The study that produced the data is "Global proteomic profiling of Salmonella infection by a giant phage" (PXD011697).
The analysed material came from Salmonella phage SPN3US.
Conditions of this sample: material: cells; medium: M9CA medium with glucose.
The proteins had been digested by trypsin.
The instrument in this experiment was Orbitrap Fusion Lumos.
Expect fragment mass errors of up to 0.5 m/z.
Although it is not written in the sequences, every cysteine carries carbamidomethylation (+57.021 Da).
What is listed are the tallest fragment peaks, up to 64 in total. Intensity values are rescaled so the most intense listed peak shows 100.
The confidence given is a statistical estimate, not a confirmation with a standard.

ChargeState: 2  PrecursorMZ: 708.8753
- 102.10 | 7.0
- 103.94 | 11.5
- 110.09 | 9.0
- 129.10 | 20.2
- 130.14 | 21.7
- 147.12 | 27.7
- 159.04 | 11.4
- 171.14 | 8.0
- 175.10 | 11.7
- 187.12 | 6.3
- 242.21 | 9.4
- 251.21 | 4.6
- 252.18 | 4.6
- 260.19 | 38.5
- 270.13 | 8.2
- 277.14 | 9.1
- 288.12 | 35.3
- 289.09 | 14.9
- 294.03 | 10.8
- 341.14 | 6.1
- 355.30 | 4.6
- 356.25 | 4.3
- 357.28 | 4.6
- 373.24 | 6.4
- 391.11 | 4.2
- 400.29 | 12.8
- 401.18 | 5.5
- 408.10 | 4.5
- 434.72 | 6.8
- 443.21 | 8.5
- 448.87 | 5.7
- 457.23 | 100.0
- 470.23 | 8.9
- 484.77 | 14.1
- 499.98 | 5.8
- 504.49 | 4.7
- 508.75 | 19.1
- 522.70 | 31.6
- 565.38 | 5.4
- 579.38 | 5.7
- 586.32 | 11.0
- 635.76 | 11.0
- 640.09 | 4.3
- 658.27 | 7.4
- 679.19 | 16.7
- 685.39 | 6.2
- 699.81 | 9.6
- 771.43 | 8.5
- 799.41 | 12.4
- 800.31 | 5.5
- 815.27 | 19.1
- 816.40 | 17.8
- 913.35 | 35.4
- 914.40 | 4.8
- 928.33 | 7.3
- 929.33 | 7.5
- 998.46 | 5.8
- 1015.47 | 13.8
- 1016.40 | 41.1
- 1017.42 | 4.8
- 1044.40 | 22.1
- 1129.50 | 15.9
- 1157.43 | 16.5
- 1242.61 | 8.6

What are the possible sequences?
HRYEVNNMLLK
Est. probability: 0.99

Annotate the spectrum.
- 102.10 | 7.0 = ?
- 103.94 | 11.5 = immonium M
- 110.09 | 9.0 = ?
- 129.10 | 20.2 = y_1-18
- 130.14 | 21.7 = y_1-17
- 147.12 | 27.7 = y_1
- 159.04 | 11.4 = ?
- 171.14 | 8.0 = ?
- 175.10 | 11.7 = ?
- 187.12 | 6.3 = ?
- 242.21 | 9.4 = y_2-18
- 251.21 | 4.6 = ?
- 252.18 | 4.6 = ?
- 260.19 | 38.5 = y_2
- 270.13 | 8.2 = ?
- 277.14 | 9.1 = b_2-17
- 288.12 | 35.3 = ?
- 289.09 | 14.9 = ?
- 294.03 | 10.8 = b_2
- 341.14 | 6.1 = ?
- 355.30 | 4.6 = y_3-18
- 356.25 | 4.3 = ?
- 357.28 | 4.6 = ?
- 373.24 | 6.4 = y_3
- 391.11 | 4.2 = ?
- 400.29 | 12.8 = b_6^2
- 401.18 | 5.5 = ?
- 408.10 | 4.5 = ?
- 434.72 | 6.8 = ?
- 443.21 | 8.5 = ?
- 448.87 | 5.7 = ?
- 457.23 | 100.0 = b_3
- 470.23 | 8.9 = ?
- 484.77 | 14.1 = ?
- 499.98 | 5.8 = ?
- 504.49 | 4.7 = y_4
- 508.75 | 19.1 = ?
- 522.70 | 31.6 = b_8^2
- 565.38 | 5.4 = ?
- 579.38 | 5.7 = b_9^2
- 586.32 | 11.0 = b_4
- 635.76 | 11.0 = ?
- 640.09 | 4.3 = ?
- 658.27 | 7.4 = ?
- 679.19 | 16.7 = ?
- 685.39 | 6.2 = b_5
- 699.81 | 9.6 = p-18^2
- 771.43 | 8.5 = a_6
- 799.41 | 12.4 = b_6
- 800.31 | 5.5 = b_6 isotope
- 815.27 | 19.1 = ?
- 816.40 | 17.8 = ?
- 913.35 | 35.4 = b_7
- 914.40 | 4.8 = b_7 isotope
- 928.33 | 7.3 = ?
- 929.33 | 7.5 = ?
- 998.46 | 5.8 = ?
- 1015.47 | 13.8 = ?
- 1016.40 | 41.1 = ?
- 1017.42 | 4.8 = ?
- 1044.40 | 22.1 = b_8
- 1129.50 | 15.9 = a_9
- 1157.43 | 16.5 = b_9
- 1242.61 | 8.6 = a_10

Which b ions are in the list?
b2, b3, b4, b5, b6, b7, b8 and b9.

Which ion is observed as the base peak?
The identity of the m/z 457.23 peak is b_3: the first 3 residues (HRY), charge 1+.